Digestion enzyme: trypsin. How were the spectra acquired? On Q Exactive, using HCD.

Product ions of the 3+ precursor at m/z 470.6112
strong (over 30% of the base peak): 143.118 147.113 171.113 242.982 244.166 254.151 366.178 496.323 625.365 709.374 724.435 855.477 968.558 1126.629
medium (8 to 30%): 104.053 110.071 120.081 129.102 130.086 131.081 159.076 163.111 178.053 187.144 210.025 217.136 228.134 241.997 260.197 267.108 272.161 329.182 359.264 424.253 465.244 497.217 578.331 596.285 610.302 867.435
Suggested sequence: LGIGTLMVEHVLK, probability 99%
Modified residues: none; Matched intensity: 75%; Cleavages seen: 10 of 12; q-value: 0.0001; Observed mass: 1408.812 Da; Order taken from the database: L1-G2, G4-T5
Annotation:
immonium M 104.053
immonium H 110.071
y1-H2O 129.102
y1-NH3 130.086
internal-GT-CO 131.081
a2 143.118
y1 147.113
internal-GT 159.076
b2 171.113
internal-GIG 228.134
internal-IGT-H2O 254.151
y2 260.197
internal-EH 267.108
internal-IGT 272.161
internal-GIGT 329.182
y3 359.264
internal-VEH 366.178
b5-H2O 424.253
internal-VEHV 465.244
y4 496.323
internal-MVEH 497.217
y5 625.365
y6 724.435
y7 855.477
y8 968.558
y10 1126.629